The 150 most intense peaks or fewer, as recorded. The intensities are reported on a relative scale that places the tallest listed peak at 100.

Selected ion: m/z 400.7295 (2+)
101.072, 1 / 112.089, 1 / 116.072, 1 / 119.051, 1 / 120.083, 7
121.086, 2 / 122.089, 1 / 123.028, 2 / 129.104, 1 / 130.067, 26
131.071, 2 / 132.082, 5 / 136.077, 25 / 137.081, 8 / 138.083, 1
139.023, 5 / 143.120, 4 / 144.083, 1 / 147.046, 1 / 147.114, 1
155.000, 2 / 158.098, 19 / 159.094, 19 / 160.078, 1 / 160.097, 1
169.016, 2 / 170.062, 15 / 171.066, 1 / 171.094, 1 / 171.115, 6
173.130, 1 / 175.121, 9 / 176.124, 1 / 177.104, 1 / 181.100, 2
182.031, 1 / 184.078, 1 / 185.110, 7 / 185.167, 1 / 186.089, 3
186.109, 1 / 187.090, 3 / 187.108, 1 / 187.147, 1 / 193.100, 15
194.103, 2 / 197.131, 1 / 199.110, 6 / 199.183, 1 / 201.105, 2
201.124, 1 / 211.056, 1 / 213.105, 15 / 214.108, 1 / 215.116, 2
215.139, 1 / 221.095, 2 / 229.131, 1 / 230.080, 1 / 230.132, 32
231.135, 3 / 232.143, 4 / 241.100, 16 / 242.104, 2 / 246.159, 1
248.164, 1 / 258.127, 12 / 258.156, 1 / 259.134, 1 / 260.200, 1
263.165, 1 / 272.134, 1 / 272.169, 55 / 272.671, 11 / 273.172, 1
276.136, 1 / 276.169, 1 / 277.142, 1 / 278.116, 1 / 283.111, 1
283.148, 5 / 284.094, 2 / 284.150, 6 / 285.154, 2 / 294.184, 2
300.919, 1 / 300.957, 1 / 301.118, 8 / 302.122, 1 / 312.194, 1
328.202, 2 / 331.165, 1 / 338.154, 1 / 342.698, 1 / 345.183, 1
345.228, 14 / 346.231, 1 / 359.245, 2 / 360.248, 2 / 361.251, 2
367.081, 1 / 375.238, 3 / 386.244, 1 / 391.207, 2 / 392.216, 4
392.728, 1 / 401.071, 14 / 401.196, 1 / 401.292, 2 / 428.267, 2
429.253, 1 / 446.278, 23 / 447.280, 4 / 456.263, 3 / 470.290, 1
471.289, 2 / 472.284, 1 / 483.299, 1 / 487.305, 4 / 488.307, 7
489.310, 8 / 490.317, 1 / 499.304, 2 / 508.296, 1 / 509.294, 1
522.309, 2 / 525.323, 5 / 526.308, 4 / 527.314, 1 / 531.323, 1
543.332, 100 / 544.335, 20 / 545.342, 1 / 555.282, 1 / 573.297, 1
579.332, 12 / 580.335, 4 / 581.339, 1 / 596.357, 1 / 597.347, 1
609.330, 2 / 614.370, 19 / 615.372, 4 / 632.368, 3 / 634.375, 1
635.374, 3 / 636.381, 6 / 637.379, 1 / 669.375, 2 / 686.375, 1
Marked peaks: 112.089 is R-17 immonium, 143.120 is internal-IG-28, 159.094 is W immonium, 160.097 is W immonium+i, 171.115 is internal-IG, 175.121 is y1, 176.124 is y1+i, 181.100 is internal-PT-18, 199.110 is internal-PT, 215.116 is y2-17, 230.132 is a2, 231.135 is a2+i, 232.143 is y2, 258.127 is b2, 263.165 is y5-18^2, 272.169 is y5^2, 272.671 is y5^2+i, 273.172 is y5^2+2i, 294.184 is internal-PTI-18, 312.194 is internal-PTI, 328.202 is y3-17, 345.228 is y3, 346.231 is y3+i, 392.216 is parent-17^2, 428.267 is y4-18, 429.253 is y4-17, 446.278 is y4, 447.280 is y4+i, 525.323 is y5-18, 526.308 is y5-17, 527.314 is y5-17+i, 543.332 is y5, 544.335 is y5+i, 545.342 is y5+2i, 596.357 is y6-18, 597.347 is y6-17, 614.370 is y6, 615.372 is y6+i
Ranking: {"WAPTIGR": "99%"}
Error: +12.9 ppm; Intensity explained: 51%; Backbone bonds with an ion: 6 of 6; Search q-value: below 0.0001
Another precursor seems to contribute: GYGFVTR, 2+, precursor 400.21. Ions: 221.095 is b2, 276.169 is y2, 278.116 is b3, 375.238 is y3, 522.309 is y4, 579.332 is y5

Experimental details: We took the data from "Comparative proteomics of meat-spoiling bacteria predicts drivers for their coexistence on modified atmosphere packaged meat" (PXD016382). Sample conditions: material: bacterial cells; medium: meat simulation medium; time: exponential growth phase. Enzyme used for proteolysis: trypsin. The instrument in this experiment was Q Exactive HF-X; ions were fragmented by HCD.